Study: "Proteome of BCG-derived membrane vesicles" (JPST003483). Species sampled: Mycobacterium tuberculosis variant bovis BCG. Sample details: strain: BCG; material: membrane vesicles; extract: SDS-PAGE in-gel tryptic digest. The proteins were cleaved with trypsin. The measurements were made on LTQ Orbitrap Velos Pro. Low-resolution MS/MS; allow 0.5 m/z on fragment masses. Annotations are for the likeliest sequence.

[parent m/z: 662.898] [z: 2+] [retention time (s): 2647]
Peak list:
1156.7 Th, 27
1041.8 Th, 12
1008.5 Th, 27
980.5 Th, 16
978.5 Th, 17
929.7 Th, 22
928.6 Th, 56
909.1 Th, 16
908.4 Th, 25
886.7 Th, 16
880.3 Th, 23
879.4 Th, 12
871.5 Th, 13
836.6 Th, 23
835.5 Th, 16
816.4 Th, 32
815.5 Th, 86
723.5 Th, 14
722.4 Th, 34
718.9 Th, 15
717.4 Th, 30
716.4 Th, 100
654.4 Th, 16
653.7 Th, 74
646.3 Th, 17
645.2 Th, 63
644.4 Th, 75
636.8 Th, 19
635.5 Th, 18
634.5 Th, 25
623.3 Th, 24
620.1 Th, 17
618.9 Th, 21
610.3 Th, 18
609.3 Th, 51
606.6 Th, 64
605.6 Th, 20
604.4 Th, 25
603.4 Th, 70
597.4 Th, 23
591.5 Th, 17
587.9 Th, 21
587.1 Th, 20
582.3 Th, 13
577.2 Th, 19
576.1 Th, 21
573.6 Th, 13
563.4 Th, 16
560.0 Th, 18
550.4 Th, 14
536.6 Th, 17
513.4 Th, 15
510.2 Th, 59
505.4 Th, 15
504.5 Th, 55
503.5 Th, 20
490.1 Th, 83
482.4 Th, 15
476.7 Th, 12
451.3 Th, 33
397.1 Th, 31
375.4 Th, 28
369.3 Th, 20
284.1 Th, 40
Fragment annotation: 375.4: y3; 490.1: y4; 603.4: y5; 716.4: y6; 815.5: y7; 928.6: y8; 1041.8: y9; 1156.7: y10; 284.1: b3; 397.1: b4; 510.2: b5; 609.3: b6; 722.4: b7; 835.5: b8; 369.3: a4; 653.7: parent-18^2; 604.4: y5 M+1; 610.3: b6 M+1; 717.4: y6 M+1; 723.5: b7 M+1; 816.4: y7 M+1; 929.7: y8 M+1
Peptide candidates:
#1 PADLLVLLDSLR: confident
Modified residues: none
Chemical formula: C60H105N15O18
Bond coverage: 8 of 11
Taxon: Mycobacterium tuberculosis